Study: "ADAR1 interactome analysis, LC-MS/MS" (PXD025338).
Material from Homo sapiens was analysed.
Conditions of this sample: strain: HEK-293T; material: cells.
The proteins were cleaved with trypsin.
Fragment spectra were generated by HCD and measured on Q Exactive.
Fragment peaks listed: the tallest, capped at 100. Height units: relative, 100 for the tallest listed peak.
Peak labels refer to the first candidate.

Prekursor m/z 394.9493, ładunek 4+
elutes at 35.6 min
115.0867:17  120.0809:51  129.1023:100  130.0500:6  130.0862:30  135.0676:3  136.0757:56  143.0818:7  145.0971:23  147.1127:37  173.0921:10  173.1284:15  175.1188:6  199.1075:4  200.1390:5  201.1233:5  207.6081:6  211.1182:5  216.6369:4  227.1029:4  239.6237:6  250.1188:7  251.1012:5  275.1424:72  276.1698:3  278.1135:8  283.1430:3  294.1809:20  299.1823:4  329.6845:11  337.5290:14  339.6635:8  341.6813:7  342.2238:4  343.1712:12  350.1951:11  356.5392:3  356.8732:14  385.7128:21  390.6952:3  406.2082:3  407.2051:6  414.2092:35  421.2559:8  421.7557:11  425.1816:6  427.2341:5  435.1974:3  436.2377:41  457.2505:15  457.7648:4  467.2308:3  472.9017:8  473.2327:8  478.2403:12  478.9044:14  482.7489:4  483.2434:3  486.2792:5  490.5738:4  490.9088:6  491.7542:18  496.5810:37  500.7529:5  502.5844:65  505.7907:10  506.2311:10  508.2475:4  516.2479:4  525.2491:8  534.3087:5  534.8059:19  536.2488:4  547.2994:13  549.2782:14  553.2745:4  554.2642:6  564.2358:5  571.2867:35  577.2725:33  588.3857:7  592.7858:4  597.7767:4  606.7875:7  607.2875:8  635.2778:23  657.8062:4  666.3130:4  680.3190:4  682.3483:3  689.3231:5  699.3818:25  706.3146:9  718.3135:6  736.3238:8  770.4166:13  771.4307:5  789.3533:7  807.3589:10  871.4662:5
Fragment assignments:
115.0867  a2
120.0809  imm F
129.1023  y1-H2O
130.0862  y1-NH3
136.0757  imm Y
143.0818  b2
145.0971  internal TA-CO
147.1127  y1
173.0921  internal TA
200.1390  internal AK
207.6081  b4++
250.1188  internal NY-CO
276.1698  y2-H2O
278.1135  internal NY
294.1809  y2
299.1823  b3
341.6813  y5-NH3++
343.1712  internal ARD
350.1951  y5++
385.7128  y6++
390.6952  prec-NH3++++
406.2082  internal KNY
414.2092  b4
425.1816  internal NYF
427.2341  y7-H2O++
435.1974  internal RDY
436.2377  y7++
478.9044  y11+++
491.7542  y8-H2O++
500.7529  y8++
502.5844  y12+++
549.2782  a5
553.2745  y4-H2O
554.2642  y4-NH3
571.2867  y4
577.2725  b5
682.3483  y5-NH3
699.3818  y5
706.3146  b6
770.4166  y6
789.3533  b7-H2O
807.3589  b7
871.4662  y7
Best candidate: AARDYETAKNYFK
Probability correct: 99%
Elemental formula: C71H105N19O22; Monoisotopic mass: 1575.7682 Da; Cleavages seen: 11 of 12; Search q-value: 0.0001; Species: Homo sapiens; Observed mass: 1575.768 Da